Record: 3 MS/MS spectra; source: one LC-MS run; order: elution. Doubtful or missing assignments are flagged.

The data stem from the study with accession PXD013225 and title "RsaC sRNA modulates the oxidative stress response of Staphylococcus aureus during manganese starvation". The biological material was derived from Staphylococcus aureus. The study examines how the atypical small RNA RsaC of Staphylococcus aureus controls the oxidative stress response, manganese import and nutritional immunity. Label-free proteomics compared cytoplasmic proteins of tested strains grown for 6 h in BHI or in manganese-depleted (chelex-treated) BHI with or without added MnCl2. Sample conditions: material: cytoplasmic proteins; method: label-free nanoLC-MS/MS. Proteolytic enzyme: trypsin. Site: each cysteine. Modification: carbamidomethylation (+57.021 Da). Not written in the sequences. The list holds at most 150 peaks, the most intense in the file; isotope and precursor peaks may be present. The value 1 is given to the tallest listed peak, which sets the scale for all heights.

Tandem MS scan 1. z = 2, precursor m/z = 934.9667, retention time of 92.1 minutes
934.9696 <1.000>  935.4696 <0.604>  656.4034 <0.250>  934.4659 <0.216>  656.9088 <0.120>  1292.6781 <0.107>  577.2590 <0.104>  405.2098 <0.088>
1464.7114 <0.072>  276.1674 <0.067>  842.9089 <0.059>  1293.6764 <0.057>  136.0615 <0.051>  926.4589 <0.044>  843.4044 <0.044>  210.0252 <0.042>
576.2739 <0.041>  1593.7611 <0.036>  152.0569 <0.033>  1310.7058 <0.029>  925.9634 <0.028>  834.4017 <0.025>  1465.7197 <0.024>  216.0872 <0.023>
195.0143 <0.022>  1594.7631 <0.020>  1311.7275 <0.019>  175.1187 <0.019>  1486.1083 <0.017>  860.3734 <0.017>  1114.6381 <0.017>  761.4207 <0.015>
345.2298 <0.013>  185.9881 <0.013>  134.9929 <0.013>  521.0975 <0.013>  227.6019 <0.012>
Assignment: AIPNMNVIRPADGN[+0.9840]ETR, 90%
Calculated monoisotopic mass: 1867.9210 Da; Bond coverage: 6 of 16
Assignments: 175.1187 [y1]; 276.1674 [y2]; 405.2098 [y3]; 577.2590 [y5]; 834.4017 [y15-NH3++]; 842.9089 [y15++]; 843.4044 [y15++ isotope]; 860.3734 [y8]; 925.9634 [p-H2O++]; 926.4589 [p-NH3++]; 934.9696 [p++]; 935.4696 [p++ isotope]; 1292.6781 [b12]; 1293.6764 [b12 isotope]; 1464.7114 [b14]; 1465.7197 [b14 isotope]; 1593.7611 [b15]; 1594.7631 [b15 isotope]

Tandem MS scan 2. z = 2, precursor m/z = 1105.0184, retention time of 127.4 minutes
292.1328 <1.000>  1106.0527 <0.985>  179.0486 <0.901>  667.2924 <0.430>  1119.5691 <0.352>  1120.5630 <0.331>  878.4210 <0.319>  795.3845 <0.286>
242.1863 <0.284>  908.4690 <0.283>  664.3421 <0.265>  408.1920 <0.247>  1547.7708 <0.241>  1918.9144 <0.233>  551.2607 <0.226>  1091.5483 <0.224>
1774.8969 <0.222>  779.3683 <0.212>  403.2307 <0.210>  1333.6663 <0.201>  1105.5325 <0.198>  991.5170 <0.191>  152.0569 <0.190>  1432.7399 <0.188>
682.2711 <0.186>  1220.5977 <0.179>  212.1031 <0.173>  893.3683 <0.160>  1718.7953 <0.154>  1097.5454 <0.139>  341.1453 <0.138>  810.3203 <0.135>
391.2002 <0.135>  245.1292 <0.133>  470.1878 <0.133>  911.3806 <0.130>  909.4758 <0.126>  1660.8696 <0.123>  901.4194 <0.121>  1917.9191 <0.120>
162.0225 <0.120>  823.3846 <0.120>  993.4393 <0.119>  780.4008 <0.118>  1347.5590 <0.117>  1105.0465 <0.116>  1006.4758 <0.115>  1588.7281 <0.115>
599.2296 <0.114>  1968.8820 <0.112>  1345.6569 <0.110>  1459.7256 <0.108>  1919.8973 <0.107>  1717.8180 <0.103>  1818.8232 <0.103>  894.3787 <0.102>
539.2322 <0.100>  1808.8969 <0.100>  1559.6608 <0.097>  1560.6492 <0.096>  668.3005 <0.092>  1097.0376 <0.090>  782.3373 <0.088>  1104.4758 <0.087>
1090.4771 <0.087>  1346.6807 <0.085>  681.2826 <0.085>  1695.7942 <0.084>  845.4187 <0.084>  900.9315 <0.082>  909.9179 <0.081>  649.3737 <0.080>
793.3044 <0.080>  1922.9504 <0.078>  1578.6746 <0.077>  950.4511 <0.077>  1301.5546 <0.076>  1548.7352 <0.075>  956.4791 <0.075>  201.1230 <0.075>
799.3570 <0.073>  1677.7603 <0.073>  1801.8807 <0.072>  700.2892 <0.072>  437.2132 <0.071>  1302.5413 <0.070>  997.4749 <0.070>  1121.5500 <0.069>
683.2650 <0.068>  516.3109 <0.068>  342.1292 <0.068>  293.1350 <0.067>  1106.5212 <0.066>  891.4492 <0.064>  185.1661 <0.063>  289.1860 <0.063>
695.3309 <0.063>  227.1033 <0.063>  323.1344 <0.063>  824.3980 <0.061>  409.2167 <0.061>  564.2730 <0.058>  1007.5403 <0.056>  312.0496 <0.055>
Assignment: IKPFYMQPNPENEETVLC, 99%
Calculated monoisotopic mass: 2208.0231 Da; Bond coverage: 12 of 17
Assignments: 179.0486 [y1]; 242.1863 [b2]; 292.1328 [y2]; 293.1350 [y2 isotope]; 323.1344 [internal NPE-H2O]; 341.1453 [internal NPE]; 391.2002 [y3]; 408.1920 [internal PFY]; 437.2132 [internal QPNP]; 470.1878 [internal PENE]; 539.2322 [internal PFYM]; 599.2296 [internal PENEE]; 649.3737 [b5]; 664.3421 [b11-H2O++]; 667.2924 [internal PFYMQ]; 668.3005 [internal PFYMQ isotope]; 681.2826 [internal PNPENE]; 780.4008 [b6]; 891.4492 [b7-NH3]; 900.9315 [b15-H2O++]; 901.4194 [b15-NH3++]; 908.4690 [b7]; 909.4758 [b7 isotope]; 909.9179 [b15++]; 950.4511 [b16-H2O++]; 1090.4771 [y9]; 1119.5691 [b9]; 1120.5630 [b9 isotope]; 1301.5546 [y11]; 1345.6569 [b11]; 1459.7256 [b12]; 1588.7281 [b13]; 1717.8180 [b14]; 1818.8232 [b15]; 1917.9191 [b16]; 1918.9144 [b16 isotope]

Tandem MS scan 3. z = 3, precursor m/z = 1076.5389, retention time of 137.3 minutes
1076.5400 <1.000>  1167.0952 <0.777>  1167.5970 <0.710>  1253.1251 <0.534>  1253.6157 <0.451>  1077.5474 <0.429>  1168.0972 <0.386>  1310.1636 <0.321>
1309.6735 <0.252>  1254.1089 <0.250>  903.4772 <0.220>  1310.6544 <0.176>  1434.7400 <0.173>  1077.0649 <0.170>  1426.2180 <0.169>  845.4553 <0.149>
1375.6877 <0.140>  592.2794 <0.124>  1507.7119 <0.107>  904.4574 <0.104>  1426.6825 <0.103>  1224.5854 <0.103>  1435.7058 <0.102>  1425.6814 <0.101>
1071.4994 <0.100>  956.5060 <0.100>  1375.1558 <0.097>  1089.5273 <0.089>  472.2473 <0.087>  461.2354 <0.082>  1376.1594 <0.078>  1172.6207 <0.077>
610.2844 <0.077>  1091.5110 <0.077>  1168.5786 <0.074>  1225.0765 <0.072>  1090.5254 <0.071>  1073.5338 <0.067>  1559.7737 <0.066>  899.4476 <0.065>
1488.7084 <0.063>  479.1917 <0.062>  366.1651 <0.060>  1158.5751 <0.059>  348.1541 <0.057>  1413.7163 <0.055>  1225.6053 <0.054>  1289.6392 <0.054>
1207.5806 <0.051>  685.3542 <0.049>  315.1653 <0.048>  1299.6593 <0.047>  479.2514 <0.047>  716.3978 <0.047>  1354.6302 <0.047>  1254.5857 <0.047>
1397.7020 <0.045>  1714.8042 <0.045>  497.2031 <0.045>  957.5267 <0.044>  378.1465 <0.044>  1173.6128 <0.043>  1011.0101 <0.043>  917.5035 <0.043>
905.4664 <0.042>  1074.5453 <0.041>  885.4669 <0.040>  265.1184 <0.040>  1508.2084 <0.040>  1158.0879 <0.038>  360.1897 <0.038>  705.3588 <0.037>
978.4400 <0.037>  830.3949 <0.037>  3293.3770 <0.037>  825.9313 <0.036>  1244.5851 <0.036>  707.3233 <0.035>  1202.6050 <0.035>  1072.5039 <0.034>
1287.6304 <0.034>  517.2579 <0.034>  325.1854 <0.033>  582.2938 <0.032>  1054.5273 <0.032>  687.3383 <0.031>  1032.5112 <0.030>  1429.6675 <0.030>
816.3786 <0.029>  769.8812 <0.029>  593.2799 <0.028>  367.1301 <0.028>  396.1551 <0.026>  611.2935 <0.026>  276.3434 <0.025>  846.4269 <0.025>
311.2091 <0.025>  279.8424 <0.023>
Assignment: ITYTMIGDPSQTITRN[+0.9840]FDVLDEATGLAQR, 80%; or none of these, 20%
Assignments: 265.1184 [internal TY]; 348.1541 [internal TYT-H2O]; 360.1897 [b3-H2O]; 366.1651 [internal TYT]; 378.1465 [internal YTM-H2O]; 396.1551 [internal YTM]; 461.2354 [b4-H2O]; 479.2514 [b4]; 497.2031 [internal TYTM]; 582.2938 [a5]; 592.2794 [b5-H2O]; 593.2799 [b5-H2O isotope]; 610.2844 [b5]; 611.2935 [b5 isotope]; 705.3588 [b6-H2O]; 716.3978 [y7]; 845.4553 [y8]; 1011.0101 [y18++]; 1073.5338 [y10]; 1074.5453 [y10 isotope]; 1158.0879 [y21-H2O++]; 1158.5751 [y21-NH3++]; 1167.0952 [y21++]; 1167.5970 [y21++ isotope]; 1168.0972 [y21++ 2nd isotope]; 1172.6207 [y11]; 1207.5806 [b11]; 1224.5854 [y22++]; 1225.0765 [y22++ isotope]; 1244.5851 [y23-NH3++]; 1253.1251 [y23++]; 1287.6304 [y12]; 1309.6735 [y24++]; 1375.1558 [y25++]; 1425.6814 [y26++]; 1434.7400 [y13]